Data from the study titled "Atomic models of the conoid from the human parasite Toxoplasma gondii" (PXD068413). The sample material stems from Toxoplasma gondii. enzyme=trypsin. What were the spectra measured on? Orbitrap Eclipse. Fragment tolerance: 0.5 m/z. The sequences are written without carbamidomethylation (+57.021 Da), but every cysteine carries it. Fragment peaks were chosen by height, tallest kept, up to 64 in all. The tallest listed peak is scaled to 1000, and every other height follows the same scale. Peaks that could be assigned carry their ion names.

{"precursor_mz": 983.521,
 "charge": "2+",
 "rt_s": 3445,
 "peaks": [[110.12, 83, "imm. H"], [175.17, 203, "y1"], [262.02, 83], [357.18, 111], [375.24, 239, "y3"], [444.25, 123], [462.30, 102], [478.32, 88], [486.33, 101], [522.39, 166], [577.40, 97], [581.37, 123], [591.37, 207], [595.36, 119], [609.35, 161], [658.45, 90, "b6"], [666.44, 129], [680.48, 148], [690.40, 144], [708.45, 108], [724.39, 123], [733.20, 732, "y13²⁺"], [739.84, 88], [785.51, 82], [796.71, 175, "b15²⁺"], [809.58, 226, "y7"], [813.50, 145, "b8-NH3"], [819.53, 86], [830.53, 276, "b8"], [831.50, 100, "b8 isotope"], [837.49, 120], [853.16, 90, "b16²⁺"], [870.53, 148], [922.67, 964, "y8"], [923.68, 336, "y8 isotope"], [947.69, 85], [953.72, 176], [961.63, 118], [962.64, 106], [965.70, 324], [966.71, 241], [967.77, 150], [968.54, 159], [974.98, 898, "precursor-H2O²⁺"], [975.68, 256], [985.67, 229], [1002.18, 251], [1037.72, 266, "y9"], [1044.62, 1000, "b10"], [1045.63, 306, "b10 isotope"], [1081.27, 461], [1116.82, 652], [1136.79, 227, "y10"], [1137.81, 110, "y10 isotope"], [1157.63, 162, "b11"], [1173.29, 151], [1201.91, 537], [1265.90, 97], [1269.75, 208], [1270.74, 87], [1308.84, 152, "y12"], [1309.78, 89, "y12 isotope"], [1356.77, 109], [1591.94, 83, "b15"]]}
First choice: STVVDRGDVDLPSHLLSR 99%
Modified residues: none; Chemical formula: C83H140N26O29; Calculated monoisotopic mass: 1965.0280 Da; Matched intensity: 50%; Backbone bonds with an ion: 9 of 17; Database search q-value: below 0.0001; Source protein: Uncharacterized protein (TGME49_244470, S8GFE9); Residues: 31-48; Species: Toxoplasma gondii; Neutral mass: 1965.027 Da